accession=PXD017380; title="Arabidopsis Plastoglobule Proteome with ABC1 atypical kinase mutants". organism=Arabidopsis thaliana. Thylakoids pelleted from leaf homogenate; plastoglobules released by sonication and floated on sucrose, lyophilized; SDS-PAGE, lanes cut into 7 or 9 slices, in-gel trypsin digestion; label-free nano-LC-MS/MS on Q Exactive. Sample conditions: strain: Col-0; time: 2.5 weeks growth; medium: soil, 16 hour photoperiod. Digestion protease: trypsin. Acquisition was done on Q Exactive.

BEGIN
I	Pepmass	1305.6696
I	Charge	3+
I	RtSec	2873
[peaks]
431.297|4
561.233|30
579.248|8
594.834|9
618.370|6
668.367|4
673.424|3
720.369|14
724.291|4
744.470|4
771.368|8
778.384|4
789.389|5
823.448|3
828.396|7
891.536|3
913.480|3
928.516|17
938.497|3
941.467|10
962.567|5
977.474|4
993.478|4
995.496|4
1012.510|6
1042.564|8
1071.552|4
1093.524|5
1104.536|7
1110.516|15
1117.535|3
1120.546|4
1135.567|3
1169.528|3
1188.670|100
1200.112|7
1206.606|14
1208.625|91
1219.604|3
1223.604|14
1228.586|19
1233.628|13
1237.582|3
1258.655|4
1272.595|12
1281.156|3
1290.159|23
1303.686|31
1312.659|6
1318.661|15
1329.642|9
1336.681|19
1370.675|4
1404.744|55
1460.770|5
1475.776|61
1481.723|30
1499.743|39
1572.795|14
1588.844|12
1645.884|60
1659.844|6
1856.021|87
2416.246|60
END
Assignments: 431.297: y3 +K(+57.02)VK, 673.424: y5 +EL, 744.470: y6 +A, 891.536: y7 +F, 962.567: y8 +A, 1188.670: y10 +PE, 594.834: y10 2+, 1303.686: y11 +D, 1404.744: y12 +T, 1475.776: y13 +A, 1588.844: y14 +L, 1645.884: y15 +G, 823.448: y15 2+, 1856.021: y17 +PL, 928.516: y17 2+, 2416.246: y23, 1208.625: y23 2+, 1290.159: y24 2+ +Y, 1460.770: y27 2+ +DLL, 995.496: b11, 1110.516: b12 +D, 1223.604: b13 +L, 1336.681: b14 +L, 1499.743: b15 +Y, 1200.112: y23-NH3 2+, 1281.156: y24-H2O 2+, 778.384: b9-NH3, 977.474: b11-H2O, 1318.661: b14-H2O, 1481.723: b15-H2O, 561.233: internal PGGSFD
Rank 1: VAGNGPLGEAEDLLYPGGSFDPLGLATDPEAFAELK(+57.02)VK, probability 35%